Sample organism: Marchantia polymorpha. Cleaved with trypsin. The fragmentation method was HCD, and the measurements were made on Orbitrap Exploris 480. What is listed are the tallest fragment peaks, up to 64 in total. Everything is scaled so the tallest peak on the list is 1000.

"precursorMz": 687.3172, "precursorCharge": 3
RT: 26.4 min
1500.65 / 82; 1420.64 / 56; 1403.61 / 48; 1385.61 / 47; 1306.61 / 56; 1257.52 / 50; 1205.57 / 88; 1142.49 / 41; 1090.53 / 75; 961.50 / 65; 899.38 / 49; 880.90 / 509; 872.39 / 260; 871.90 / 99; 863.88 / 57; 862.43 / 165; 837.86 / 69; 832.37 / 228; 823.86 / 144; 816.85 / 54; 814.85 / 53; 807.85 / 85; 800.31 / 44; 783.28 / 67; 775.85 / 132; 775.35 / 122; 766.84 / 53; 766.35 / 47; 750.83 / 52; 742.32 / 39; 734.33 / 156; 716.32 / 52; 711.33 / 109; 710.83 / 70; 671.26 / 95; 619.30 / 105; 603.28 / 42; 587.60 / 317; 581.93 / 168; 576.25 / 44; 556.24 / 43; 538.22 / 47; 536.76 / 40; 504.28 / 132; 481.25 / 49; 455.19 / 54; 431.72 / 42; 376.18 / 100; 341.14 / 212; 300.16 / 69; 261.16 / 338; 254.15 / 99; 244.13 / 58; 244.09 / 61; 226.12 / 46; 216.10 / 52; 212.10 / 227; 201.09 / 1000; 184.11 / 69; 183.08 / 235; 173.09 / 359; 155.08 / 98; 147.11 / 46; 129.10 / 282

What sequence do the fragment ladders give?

Since the precursor at m/z 687.3172 has charge 3+, its neutral mass is 2058.930 Da.

y series, reading in from the C-terminus, initial value water plus a proton (19.018):
y1 147.11: +128.09 = K
y2 261.16: +114.05 = N
y3 376.18: +115.02 = D
y4 504.28: +128.10 = K
y5 619.30: +115.02 = D
y6 734.33: +115.03 = D
y7 862.43: +128.10 = K
y8 961.50: +99.07 = V
y9 1090.53: +129.03 = E
y10 1205.57: +115.04 = D
y11 1306.61: +101.04 = T
y12 1420.64: +114.03 = N
Mass difference, last y ion to MH+: 639.30 = a gap, not read here

In the b series, reading runs from the N-terminus and begins at a proton (1.007):
b2 201.09: +200.08 = a gap (could be A + E, in either order)
b3 300.16: +99.07 = V

Across the two ladders, b 300.16 to the complement of y 1420.64: 340.14 = a gap, not read here

That gives <gap 200.08>V<gap 340.14>NTDEVKDDKDNK; these steps do not settle the rest.

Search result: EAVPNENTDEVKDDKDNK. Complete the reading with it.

- EA: calculated 200.080, observed 200.08
- PNE: calculated 340.138, observed 340.14
The whole peptide comes to 2058.934 Da, against 2058.930 measured.

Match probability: 99%
Annotation:
mz,ion
129.10,y1-H2O
147.11,y1
173.09,a2
183.08,b2-H2O
184.11,int(PN-CO)
201.09,b2
212.10,int(PN)
216.10,int(NT)
244.09,int(NE)
244.13,y2-NH3
261.16,y2
300.16,b3
341.14,int(PNE)
376.18,y3
431.72,y7^2
455.19,int(PNEN)
481.25,y8^2
504.28,y4
536.76,y9-H2O^2
556.24,int(PNENT)
587.60,y15^3
603.28,y10^2
619.30,y5
671.26,int(PNENTD)
710.83,y12^2
711.33,y12^2 isotope
716.32,y6-H2O
734.33,y6
766.35,y13-H2O^2
766.84,y13-NH3^2
775.35,y13^2
775.85,y13^2 isotope
823.86,y14-NH3^2
832.37,y14^2
862.43,y7
871.90,y15-H2O^2
872.39,y15-NH3^2
880.90,y15^2
961.50,y8
1090.53,y9
1205.57,y10
1306.61,y11
1403.61,y12-NH3
1420.64,y12